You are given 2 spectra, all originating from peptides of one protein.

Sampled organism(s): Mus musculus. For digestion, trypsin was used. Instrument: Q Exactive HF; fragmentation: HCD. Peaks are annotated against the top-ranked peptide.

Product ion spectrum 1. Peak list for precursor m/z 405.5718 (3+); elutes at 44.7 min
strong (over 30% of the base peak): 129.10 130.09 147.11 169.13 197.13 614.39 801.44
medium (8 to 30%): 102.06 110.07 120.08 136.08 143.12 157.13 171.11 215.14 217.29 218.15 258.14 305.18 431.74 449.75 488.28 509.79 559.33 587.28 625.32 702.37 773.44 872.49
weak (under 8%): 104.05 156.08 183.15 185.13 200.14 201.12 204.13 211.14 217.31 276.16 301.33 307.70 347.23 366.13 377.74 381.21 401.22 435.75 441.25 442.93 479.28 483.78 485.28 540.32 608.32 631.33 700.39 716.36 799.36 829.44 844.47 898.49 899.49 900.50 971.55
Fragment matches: 147.11 y1 +K, 218.15 y2 +A, 509.79 y9 2+, 559.33 y10 2+ +V, 197.13 b2 +PV, 898.49 b8, 449.75 b8 2+, 129.10 y1-H2O, 130.09 y1-NH3, 200.14 y2-H2O, 201.12 y2-NH3, 169.13 a2, 143.12 VA-CO internal, 171.11 VA internal, 120.08 imm. F, 899.49 b8 M+1
Sequences that fit:
1. PVANVRFNVAK, 0.99

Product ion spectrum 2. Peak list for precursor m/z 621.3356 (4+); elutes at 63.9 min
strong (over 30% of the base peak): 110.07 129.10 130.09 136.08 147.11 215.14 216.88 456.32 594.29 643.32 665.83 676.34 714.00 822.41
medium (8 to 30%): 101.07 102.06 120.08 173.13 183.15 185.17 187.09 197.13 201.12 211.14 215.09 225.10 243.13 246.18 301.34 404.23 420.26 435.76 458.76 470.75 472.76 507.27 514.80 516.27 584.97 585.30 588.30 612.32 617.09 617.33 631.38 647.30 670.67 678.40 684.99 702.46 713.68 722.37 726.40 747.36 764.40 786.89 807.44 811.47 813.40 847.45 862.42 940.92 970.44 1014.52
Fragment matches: 147.11 y1 +K, 246.18 y2 +V, 456.32 y4 +PL, 702.46 y6 +FV, 420.26 y7 2+ +H, 726.40 y13 2+, 678.40 b6, 807.44 b7 +E, 404.23 b7 2+, 472.76 b8 2+ +H, 516.27 b9 2+ +S, 665.83 b12 2+ +PSD, 722.37 b13 2+ +L, 786.89 b14 2+ +E, 822.41 b15 2+ +A, 594.29 b16 3+ +H, 643.32 b17 3+ +F, 676.34 b18 3+ +V, 129.10 y1-H2O, 130.09 y1-NH3, 1014.52 b9-NH3, 507.27 b9-H2O 2+, 813.40 b15-H2O 2+, 173.13 IS-CO internal, 183.15 PL-CO internal, 197.13 VP internal, 201.12 IS internal, 211.14 PL internal, 215.14 LE-CO internal, 225.10 SH internal, 243.13 LE internal, 102.06 imm. E, 110.07 imm. H, 120.08 imm. F
Sequences that fit:
1. LRAISHEHSPSDLEAHFVPLVK, 0.99

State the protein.
Serine/threonine-protein phosphatase 2A 65 kDa regulatory subunit A alpha isoform (Ppp2r1a, Q76MZ3).

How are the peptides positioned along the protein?
LRAISHEHSPSDLEAHFVPLVK (112-133), PVANVRFNVAK (532-542).

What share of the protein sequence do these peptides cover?
The peptides cover 33 of the 589 residues, i.e. 6%.